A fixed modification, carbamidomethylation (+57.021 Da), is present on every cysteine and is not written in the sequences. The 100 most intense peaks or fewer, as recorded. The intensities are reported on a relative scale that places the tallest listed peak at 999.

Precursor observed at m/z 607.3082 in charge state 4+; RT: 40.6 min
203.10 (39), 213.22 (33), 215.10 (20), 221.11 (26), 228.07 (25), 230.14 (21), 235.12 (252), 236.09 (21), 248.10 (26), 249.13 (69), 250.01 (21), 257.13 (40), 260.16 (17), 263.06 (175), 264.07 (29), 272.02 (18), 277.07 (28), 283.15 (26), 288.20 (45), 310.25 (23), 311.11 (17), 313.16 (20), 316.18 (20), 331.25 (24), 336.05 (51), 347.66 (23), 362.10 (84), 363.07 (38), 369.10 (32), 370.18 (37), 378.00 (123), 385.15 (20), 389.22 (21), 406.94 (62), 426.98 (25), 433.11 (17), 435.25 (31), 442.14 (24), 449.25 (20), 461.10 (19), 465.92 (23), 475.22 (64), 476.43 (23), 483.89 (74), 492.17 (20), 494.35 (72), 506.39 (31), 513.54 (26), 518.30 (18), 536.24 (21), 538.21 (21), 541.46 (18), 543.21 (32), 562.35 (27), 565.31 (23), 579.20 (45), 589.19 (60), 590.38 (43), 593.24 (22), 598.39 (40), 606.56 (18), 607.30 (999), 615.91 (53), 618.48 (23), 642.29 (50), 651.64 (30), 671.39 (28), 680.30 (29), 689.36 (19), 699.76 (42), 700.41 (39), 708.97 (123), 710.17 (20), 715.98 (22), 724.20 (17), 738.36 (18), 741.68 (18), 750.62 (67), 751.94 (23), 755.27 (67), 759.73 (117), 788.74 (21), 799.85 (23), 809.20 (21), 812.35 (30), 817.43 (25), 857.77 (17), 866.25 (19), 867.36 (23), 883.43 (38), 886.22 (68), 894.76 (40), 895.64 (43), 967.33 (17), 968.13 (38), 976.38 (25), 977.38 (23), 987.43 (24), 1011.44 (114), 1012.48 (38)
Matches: {"DFVLYGDVTGETYPDGRPIRR": "99%"}
Chemical formula: C108H164N30O34
Theoretical neutral mass: 2425.2026 Da
Bond coverage: 10 of 20
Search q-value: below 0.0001
Protein: Bis(5'-nucleosyl)-tetraphosphatase PrpE [asymmetrical] (prpE, O31614)
Location: 156-176
Peak annotations: 235.12 (a2), 263.06 (b2), 708.97 (y12 2+), 378.00 (y6 2+), 759.73 (y13 2+), 362.10 (b3), 475.22 (b4), 615.91 (y10 2+), 976.38 (y17 2+), 331.25 (y2), 809.20 (y14 2+), 313.16 (y2-H2O), 541.46 (y4)

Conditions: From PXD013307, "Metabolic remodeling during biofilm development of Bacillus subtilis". Taxonomy: Bacillus subtilis subsp. subtilis NCIB 3610 = ATCC 6051 = DSM 10. Sample conditions: strain: NCIB 3610; material: pellicle biofilm cells; time: 28 h. The peptides come from proteins digested with trypsin. Fragmentation = HCD. Expect fragment mass errors of up to 0.5 m/z.